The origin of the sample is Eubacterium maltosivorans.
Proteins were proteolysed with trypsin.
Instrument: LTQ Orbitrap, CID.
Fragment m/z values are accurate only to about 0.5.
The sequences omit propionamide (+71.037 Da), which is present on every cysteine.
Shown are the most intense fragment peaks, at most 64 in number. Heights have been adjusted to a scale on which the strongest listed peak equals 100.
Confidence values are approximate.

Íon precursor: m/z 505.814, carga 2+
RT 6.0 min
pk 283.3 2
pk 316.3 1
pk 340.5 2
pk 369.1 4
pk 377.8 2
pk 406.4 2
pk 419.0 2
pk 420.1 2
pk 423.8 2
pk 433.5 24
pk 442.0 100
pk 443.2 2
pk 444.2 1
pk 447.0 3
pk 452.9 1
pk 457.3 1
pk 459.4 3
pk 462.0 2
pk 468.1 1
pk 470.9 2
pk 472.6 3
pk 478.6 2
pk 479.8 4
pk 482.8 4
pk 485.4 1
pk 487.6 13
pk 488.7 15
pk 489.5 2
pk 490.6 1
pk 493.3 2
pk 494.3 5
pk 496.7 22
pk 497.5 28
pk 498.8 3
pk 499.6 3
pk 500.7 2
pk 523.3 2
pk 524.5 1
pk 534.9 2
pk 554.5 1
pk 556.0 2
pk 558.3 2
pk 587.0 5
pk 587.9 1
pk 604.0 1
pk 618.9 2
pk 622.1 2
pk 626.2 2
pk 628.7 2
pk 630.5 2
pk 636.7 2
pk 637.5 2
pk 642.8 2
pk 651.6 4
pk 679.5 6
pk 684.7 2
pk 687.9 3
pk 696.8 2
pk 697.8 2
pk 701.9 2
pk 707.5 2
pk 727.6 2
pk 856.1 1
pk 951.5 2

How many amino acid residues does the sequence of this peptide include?
Number of residues: 9.

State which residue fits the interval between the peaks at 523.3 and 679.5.
Gap 156.2: arginine (R), residue mass 156.1.

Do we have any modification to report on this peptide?
The answer is no.

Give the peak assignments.
488.7 (y4), 523.3 (b5), 679.5 (b6 +R), 496.7 (precursor-H2O(2+)), 489.5 (y4 M+1)

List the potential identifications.
RGLPVRGQK [probable]

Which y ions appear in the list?
y4.

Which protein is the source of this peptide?
Small ribosomal subunit protein uS13 (rpsM, A0A4P9C8H4), residues 94 to 102.

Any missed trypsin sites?
2, on the C-terminal side of R1 and R6.

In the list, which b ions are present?
b5 and b6.